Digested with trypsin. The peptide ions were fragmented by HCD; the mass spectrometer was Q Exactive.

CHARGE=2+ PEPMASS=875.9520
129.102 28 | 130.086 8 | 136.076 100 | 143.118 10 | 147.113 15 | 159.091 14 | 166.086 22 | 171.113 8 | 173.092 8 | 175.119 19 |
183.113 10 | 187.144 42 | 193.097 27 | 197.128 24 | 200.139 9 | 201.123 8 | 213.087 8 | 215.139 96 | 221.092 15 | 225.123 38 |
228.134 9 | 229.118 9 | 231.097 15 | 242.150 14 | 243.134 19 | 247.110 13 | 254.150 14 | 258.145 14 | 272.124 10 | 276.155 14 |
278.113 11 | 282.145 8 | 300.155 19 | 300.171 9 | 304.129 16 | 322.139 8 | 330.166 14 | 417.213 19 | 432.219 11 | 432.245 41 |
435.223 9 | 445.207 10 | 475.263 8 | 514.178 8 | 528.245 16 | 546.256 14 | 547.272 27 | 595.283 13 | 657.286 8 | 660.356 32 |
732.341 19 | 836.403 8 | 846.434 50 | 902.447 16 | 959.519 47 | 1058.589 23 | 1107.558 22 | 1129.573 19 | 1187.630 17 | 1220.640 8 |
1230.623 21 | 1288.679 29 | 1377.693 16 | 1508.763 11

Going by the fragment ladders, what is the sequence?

The neutral mass calculated from the precursor m/z 875.9520 and charge 2+ is 1749.889 Da.

With water plus a proton (19.018) as the starting point, the y ladder from the C-terminus reads:
y1 147.113: +128.095 = K
y2 276.155: +129.042 = E
y? 432.245: +156.090 = a gap, perhaps R, or G + V
y? 547.272: +115.027 = D
y? 660.356: +113.084 = L/I
y? 846.434: +186.078 = W
y? 959.519: +113.085 = L/I
y? 1058.589: +99.070 = V
y? 1187.630: +129.041 = tentatively E
y? 1288.679: +101.049 = T
y? 1508.763: +220.084 = a gap, perhaps G + Y
From the last y ion to the whole peptide (MH+): 242.13 = a gap, perhaps E + L/I, or K + N

b series, read from the N-terminus, beginning at a proton (1.007):
b2 243.134: +242.127 = a gap, perhaps E + L/I, or K + N
b3 300.155: +57.021 = G

Between the cleavages of b 300.155 and y 1288.679, by the precursor mass: 163.07 = Y

These singly charged ions give only part of the sequence: [242.127 Da]GYT[129.041 Da]VLWLD[156.090 Da]EK. Each L may be isoleucine.

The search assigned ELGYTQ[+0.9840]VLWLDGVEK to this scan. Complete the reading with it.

EL weighs 242.127, for the gap of 242.127.
Q[+0.9840] weighs 129.043, for the gap of 129.041.
GV weighs 156.090, for the gap of 156.090.
The peptide's calculated mass is 1749.883 Da.

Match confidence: high, 99%
Identified fragments: 129.10 [y1-18], 130.09 [y1-17], 136.08 [Imm-Y], 143.12 [LG-28 internal], 147.11 [y1], 159.09 [Imm-W], 171.11 [LG internal], 193.10 [GY-28 internal], 201.12 [Q[+0.9840]V-28 internal], 213.09 [TQ[+0.9840]-18 internal], 215.14 [a2], 221.09 [GY internal], 225.12 [b2-18], 229.12 [Q[+0.9840]V internal], 231.10 [TQ[+0.9840] internal], 243.13 [b2], 258.15 [y2-18], 272.12 [DGV internal], 276.16 [y2], 282.15 [b3-18], 300.16 [b3], 300.17 [LW internal], 304.13 [GYT-18 internal], 322.14 [GYT internal], 330.17 [TQ[+0.9840]V internal], 432.25 [y4], 435.22 [LGYT internal], 445.21 [b4-18], 546.26 [b5-18], 547.27 [y5], 660.36 [y6], 846.43 [y7], 959.52 [y8], 1058.59 [y9], 1187.63 [y10], 1288.68 [y11], 1508.76 [y13]